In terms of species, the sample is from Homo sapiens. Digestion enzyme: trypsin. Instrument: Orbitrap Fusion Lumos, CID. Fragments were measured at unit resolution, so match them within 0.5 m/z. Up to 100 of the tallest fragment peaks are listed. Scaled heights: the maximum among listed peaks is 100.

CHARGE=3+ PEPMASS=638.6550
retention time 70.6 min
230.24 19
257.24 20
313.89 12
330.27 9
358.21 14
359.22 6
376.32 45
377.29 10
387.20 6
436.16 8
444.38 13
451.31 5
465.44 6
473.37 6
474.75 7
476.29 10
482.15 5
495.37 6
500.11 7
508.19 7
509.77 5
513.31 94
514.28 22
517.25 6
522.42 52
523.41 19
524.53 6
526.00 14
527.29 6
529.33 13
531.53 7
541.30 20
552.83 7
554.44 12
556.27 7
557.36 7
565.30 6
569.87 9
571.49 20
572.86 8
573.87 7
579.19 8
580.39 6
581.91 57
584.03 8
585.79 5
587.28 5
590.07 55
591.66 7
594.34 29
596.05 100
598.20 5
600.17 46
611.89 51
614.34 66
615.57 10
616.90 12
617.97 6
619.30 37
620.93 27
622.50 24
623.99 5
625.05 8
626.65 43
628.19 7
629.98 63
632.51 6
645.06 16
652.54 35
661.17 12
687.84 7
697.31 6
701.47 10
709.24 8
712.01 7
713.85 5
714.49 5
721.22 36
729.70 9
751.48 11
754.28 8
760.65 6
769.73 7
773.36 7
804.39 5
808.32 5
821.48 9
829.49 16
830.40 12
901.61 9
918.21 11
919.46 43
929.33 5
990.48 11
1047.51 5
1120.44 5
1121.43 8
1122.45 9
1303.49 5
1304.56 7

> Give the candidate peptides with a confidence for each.
[TMT6plex]-C[Carbamidomethyl]HS[Phospho]LGYNFIHK[TMT6plex] (probable)

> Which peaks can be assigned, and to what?
376.32 -> y1, 513.31 -> y2, 257.24 -> y2^2, 626.65 -> y3, 313.89 -> y3^2, 444.38 -> y5^2, 526.00 -> y6^2, 554.44 -> y7^2, 527.29 -> b2, 571.49 -> b7^2, 645.06 -> b8^2, 701.47 -> b9^2, 358.21 -> y1-H2O, 495.37 -> y2-H2O, 465.44 -> b6-H3PO4^2, 522.42 -> b7-H3PO4^2, 596.05 -> b8-H3PO4^2, 652.54 -> b9-H3PO4^2, 721.22 -> b10-H3PO4^2, 377.29 -> y1 iso1

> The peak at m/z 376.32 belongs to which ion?
The annotation at m/z 376.32 is y1, which stands for the last residue (K), charge 1+.

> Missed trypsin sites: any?
No site was missed.